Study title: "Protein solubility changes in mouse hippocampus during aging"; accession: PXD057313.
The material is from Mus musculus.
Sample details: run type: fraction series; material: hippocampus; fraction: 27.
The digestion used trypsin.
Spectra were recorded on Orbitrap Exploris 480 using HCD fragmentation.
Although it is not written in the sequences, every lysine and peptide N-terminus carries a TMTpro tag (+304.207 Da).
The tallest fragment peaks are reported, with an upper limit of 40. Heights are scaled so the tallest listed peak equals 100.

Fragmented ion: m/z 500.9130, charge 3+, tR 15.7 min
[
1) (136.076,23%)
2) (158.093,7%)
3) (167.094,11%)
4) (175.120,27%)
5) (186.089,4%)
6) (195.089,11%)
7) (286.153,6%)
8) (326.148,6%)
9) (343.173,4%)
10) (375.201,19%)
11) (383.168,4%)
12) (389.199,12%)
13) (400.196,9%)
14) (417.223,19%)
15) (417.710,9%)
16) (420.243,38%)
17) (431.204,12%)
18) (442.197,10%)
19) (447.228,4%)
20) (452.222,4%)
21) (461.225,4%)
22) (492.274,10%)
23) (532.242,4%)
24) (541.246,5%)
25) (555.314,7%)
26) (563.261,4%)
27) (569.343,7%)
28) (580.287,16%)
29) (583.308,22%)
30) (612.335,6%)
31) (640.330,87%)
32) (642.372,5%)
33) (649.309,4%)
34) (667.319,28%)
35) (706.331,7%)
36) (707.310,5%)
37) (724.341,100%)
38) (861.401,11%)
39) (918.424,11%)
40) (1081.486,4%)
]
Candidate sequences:
1. DYGHGSYGGQR, near certain, 99%
Formula: C58[13C]7H94N18[15N]2O21 | Calculated monoisotopic mass: 1499.7078 Da | Precursor mass error: +6.2 ppm | Share of listed intensity explained: 89% | Bond coverage: 8 of 10 | Neutral mass: 1499.717 Da | Order not shown by the fragments: G8-Q10
Peak labels: 136.08: imm Y, 158.09: y1-17, 167.09: int(GH-28), 175.12: y1, 186.09: int(GQ), 195.09: int(GH), 286.15: y2-17, 343.17: y3-17, 389.20: b4(2+), 400.20: y4-17, 417.22: y4, 417.71: b5(2+), 420.24: b1, 431.20: y8(2+), 452.22: b6-18(2+), 461.23: b6(2+), 532.24: y10-18(2+), 541.25: y10(2+), 555.31: a2, 563.26: y5-17, 580.29: y5, 583.31: b2, 612.34: a3, 640.33: b3, 649.31: y6-18, 667.32: y6, 706.33: y7-18, 707.31: y7-17, 724.34: y7, 861.40: y8, 918.42: y9, 1081.49: y10